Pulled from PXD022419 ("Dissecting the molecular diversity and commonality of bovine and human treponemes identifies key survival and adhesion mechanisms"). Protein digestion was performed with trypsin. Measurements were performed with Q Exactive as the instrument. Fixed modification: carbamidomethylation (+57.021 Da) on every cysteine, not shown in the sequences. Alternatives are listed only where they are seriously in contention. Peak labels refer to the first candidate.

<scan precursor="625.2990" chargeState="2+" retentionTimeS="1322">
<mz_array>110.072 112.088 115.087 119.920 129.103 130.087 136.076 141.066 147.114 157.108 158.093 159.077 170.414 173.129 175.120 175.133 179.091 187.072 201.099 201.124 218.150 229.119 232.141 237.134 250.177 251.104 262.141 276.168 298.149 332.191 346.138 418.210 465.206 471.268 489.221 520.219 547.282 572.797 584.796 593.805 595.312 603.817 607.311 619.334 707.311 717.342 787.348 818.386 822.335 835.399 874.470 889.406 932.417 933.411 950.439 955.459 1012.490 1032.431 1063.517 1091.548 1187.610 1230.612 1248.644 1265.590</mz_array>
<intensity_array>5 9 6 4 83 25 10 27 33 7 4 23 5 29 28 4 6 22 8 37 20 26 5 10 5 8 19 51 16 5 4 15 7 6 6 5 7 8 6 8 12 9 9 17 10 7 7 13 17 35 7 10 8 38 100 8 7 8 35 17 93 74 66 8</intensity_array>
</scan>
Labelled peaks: 147.114 (y1 +K), 218.150 (y2 +A), 332.191 (y3 +N), 619.334 (y5 +RM), 835.399 (y7 +TD), 418.210 (y7²⁺), 950.439 (y8 +D), 1063.517 (y9 +I), 187.072 (b2 +AD), 787.348 (b7), 1032.431 (b9 +MN), 129.103 (y1-H2O), 130.087 (y1-NH3), 201.124 (y2-NH3), 717.342 (y6-NH3), 818.386 (y7-NH3), 932.417 (y8-H2O), 933.411 (y8-NH3), 159.077 (a2), 112.088 (Imm-R-NH3)
Hits: {"ADIDTDRMNAK": "secure"}
Theoretical neutral mass: 1248.5769 Da
Precursor mass error: +5.3 ppm
Share of listed intensity explained: 44%
Backbone bonds with an ion: 8 of 10
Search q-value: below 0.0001
Measured neutral mass: 1248.583 Da
Order not fixed by the main ion series: A1-D2, T5-D6